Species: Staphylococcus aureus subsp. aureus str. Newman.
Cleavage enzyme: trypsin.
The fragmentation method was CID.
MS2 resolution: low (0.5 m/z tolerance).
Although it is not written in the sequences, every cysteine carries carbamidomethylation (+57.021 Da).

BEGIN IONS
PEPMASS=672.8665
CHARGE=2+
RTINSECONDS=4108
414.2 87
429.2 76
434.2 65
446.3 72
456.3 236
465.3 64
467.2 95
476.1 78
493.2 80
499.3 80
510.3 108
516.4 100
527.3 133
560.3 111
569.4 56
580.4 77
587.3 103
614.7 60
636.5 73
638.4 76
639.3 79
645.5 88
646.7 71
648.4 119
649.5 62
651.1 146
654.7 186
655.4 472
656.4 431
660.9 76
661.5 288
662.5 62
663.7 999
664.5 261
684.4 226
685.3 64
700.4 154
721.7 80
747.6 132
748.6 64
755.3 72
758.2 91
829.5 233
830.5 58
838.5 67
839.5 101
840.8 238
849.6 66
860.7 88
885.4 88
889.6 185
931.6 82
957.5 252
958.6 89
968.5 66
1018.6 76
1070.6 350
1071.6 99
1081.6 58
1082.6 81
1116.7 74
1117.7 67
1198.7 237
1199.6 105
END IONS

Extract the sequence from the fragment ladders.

Taking the precursor at m/z 672.8665 with its charge of 2+, we get a neutral mass of 1343.718 Da.

The y ladder begins at 19.018 (water plus a proton) and is read from the C-terminus:
y(n) 516.4: +497.4 = a gap of unknown composition
y(n) 645.5: +129.1 = E
y(n) 889.6: +244.1 = a gap, perhaps D + E, or F + P, or L/I + M, or M(+15.99) + P
Whole peptide (MH+) minus the last y ion: 455.1 = a gap of unknown composition

In the b series, reading runs from the N-terminus and begins at a proton (1.007):
b(n) 456.3: +455.3 = a gap of unknown composition
b(n) 587.3: +131.0 = M
b(n) 700.4: +113.1 = L/I
b(n) 829.5: +129.1 = E
b(n) 957.5: +128.0 = K/Q
b(n) 1070.6: +113.1 = L/I
b(n) 1198.7: +128.1 = K/Q
How far from the last b ion to MH+ minus water? 128.0 = K/Q

What the steps support is <gap 455.3>MLE(K/Q)L(K/Q)(K/Q); they leave the rest open. I and L are not distinguished.

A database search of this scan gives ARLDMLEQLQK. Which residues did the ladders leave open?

Gap 455.3 -> ARLD (455.249)
Total: 1343.723 Da calculated, 1343.718 Da from the precursor.

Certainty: 99%
Assignments: {"parent-H2O 2+": 663.7, "b_9": 1070.6, "b_8": 957.5, "b_10": 1198.7, "b_4": 456.3, "b_7": 829.5, "y_7": 889.6, "b_6": 700.4, "b_10 iso1": 1199.6, "b_5": 587.3, "y_4": 516.4, "b_9 iso1": 1071.6, "b_8 iso1": 958.6, "y_5": 645.5, "y_4-NH3": 499.3, "b_7 iso1": 830.5, "b_5-H2O": 569.4}